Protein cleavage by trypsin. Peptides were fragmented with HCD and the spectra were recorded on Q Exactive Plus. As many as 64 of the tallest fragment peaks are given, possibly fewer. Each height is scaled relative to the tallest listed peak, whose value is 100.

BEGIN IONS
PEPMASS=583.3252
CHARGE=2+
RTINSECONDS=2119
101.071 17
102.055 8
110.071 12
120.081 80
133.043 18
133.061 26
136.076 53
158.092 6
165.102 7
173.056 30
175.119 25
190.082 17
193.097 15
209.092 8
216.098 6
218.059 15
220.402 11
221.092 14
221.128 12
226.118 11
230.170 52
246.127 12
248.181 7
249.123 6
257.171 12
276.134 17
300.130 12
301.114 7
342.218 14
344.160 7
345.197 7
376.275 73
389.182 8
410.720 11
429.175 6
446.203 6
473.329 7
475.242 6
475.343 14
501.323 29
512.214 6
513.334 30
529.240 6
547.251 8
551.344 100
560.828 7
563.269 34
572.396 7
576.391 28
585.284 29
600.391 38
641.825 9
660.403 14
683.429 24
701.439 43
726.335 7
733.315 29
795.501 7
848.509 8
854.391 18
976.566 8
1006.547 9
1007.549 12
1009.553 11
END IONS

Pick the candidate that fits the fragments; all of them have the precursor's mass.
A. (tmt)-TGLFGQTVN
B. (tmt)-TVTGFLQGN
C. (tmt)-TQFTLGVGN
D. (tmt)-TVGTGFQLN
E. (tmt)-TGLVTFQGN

E

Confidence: high
Assignments: 133.061 -> y1+; 190.082 -> y2+; 501.323 -> b3+; 600.391 -> b4+; 701.439 -> b5+; 848.509 -> b6+; 976.566 -> b7+; 173.056 -> y2-NH3+; 300.130 -> y3-H2O+; 301.114 -> y3-NH3+; 683.429 -> b5-H2O+; 473.329 -> a3+; 572.396 -> a4+; 101.071 -> imm Q; 120.081 -> imm F; 230.170 -> whole tag